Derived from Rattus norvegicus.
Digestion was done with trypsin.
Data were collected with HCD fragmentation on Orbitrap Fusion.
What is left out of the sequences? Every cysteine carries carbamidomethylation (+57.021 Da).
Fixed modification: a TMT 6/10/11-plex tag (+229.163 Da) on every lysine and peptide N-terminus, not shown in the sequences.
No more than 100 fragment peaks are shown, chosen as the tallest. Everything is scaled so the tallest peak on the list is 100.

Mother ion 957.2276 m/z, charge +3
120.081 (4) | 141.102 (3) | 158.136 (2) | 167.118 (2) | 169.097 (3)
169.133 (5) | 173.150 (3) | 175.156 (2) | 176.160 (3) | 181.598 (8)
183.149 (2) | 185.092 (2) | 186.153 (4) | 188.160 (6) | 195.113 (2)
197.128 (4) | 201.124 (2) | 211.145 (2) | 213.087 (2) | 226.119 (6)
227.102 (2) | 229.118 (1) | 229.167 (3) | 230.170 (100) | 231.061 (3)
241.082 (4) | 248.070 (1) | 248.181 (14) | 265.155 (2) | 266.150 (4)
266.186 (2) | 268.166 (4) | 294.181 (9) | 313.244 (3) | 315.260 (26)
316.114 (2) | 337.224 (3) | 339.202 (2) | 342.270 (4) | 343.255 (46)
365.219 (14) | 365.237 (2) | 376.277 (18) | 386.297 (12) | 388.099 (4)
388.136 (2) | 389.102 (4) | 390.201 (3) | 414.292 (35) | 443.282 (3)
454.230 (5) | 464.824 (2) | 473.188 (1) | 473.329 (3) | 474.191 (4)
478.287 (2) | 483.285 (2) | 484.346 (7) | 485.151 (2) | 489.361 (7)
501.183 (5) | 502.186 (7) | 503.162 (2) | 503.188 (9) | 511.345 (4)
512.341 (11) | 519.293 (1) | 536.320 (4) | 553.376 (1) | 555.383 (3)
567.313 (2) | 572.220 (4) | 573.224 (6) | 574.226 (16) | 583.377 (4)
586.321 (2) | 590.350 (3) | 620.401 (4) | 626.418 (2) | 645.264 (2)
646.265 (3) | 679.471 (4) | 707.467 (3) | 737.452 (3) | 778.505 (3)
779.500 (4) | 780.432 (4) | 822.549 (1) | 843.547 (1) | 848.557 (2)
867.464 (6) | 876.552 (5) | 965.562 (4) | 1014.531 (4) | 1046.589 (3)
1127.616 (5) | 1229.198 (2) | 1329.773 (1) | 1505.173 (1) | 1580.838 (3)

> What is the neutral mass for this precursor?
It comes to 2868.661 Da, via (m/z − 1.00728) × 3.

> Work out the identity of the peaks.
[(376.277, "y1 +K"), (489.361, "y2 +L"), (620.401, "y3 +M"), (780.432, "y4 +C"), (867.464, "y5 +S"), (1014.531, "y6 +F"), (1127.616, "y7 +L"), (1580.838, "y11"), (1046.589, "y14++ +PGK"), (343.255, "b1 +L"), (414.292, "b2 +A"), (511.345, "b3 +P"), (707.467, "b5 +PV"), (778.505, "b6 +A"), (315.260, "a1"), (386.297, "a2"), (679.471, "a5"), (226.119, "internal APG"), (266.150, "internal APP"), (268.166, "internal PVA"), (294.181, "internal PPV"), (339.202, "internal PQL"), (365.219, "internal APPV"), (454.230, "internal PQLD"), (512.341, "internal PGK"), (519.293, "internal PPVAPG"), (567.313, "internal PQLDL"), (583.377, "internal KPQ"), (737.452, "internal PGKPQ"), (779.500, "internal PVAPGK"), (120.081, "imm. F"), (230.170, "tag ion")]

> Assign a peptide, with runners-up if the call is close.
LAPPVAPGKPQLDLFSCMLK, very strong, 99%

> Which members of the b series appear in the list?
b1, b2, b3, b5 and b6.

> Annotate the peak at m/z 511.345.
Ion b3 is the peak at m/z 511.345: the first 3 residues (LAP), charge 1+.

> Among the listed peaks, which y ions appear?
y1, y2, y3, y4, y5, y6, y7, y11 and y14.

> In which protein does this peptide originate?
BMP/retinoic acid-inducible neural-specific protein 1 (Brinp1, Q925T8), residues 705 to 724.